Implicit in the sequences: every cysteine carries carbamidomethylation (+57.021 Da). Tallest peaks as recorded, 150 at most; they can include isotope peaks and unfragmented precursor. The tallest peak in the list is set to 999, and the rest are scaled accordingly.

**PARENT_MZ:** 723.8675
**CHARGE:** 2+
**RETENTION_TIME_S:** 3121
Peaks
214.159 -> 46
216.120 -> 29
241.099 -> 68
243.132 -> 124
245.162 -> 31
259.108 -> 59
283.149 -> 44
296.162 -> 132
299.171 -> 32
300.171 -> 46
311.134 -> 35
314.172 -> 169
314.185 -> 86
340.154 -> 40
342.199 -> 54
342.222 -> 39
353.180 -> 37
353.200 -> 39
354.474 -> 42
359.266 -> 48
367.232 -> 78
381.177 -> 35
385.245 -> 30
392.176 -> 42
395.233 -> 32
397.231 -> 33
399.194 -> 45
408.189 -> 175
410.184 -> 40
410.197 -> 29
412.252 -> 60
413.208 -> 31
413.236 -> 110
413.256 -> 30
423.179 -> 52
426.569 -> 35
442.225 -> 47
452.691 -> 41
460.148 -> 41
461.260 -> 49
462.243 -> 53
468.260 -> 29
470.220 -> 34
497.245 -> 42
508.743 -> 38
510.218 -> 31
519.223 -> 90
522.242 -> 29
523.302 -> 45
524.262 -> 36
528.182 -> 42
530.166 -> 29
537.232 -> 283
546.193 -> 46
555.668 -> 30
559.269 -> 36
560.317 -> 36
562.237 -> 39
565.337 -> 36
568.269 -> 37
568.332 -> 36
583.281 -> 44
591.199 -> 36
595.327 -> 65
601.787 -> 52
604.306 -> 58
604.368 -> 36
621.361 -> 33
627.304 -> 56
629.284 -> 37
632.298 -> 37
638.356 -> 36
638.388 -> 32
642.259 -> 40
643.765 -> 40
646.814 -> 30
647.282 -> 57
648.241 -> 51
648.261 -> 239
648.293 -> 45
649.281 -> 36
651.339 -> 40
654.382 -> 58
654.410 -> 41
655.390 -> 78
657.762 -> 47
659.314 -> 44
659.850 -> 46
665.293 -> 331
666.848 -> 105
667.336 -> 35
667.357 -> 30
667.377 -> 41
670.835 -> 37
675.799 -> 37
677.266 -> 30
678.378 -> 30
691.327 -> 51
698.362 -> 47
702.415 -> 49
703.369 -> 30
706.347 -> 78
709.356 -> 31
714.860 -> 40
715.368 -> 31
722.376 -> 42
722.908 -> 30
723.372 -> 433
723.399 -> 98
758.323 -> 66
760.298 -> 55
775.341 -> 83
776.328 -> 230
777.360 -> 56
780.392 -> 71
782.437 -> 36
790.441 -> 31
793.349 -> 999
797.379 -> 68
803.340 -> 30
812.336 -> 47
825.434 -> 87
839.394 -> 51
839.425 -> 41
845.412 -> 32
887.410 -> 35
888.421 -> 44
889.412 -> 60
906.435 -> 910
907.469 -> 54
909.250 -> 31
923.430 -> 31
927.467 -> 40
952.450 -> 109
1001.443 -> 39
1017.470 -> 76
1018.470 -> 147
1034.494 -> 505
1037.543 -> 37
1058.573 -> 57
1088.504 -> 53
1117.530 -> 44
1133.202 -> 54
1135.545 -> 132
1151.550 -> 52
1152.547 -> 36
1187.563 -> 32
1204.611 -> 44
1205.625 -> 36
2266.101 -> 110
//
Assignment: ELAVQIQQECTK (almost certain)
Modifications: only the fixed ones | Chemical formula: C60H103N17O22S | Theoretical neutral mass: 1445.7184 Da | Intensity explained: 46% | Cleavages seen: 8 of 11 | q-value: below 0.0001 | Protein's organism: Schizosaccharomyces pombe | Stretches of unproven order: E1-L2, C10-K12
Peaks accounted for: 408.19 is y3, 537.23 is y4, 665.29 is y5, 793.35 is y6, 906.44 is y7, 1034.49 is y8, 1204.61 is y10, 243.13 is b2, 314.17 is b3, 413.24 is b4, 654.38 is b6, 782.44 is b7, 519.22 is y4-H2O, 647.28 is y5-H2O, 648.26 is y5-NH3, 775.34 is y6-H2O, 776.33 is y6-NH3, 888.42 is y7-H2O, 889.41 is y7-NH3, 1017.47 is y8-NH3, 508.74 is y8-H2O 2+, 1187.56 is y10-NH3, 296.16 is b3-H2O, 395.23 is b4-H2O, 524.26 is b5-NH3, 385.25 is a4, 714.86 is prec-H2O 2+, 299.17 is internal AVQ, 412.25 is internal LAVQ, 413.26 is internal LAVQ M+1, 715.37 is prec-H2O 2+ M+1

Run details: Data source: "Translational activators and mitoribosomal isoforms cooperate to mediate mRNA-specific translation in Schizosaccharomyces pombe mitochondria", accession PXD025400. The sample is from Schizosaccharomyces pombe 927. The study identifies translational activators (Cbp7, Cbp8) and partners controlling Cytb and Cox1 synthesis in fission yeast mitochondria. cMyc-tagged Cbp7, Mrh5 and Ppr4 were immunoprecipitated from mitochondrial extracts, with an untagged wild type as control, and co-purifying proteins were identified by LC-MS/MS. Anti-cMyc immunoprecipitation from mitochondria (Mg2+), short SDS-PAGE migration, Coomassie staining, in-gel trypsin digestion; nanoElute C18 Aurora column 100 min gradient, timsTOF Pro PASEF DDA, m/z 100-1700. Proteolysis: trypsin. The experiment used timsTOF Pro as its mass spectrometer.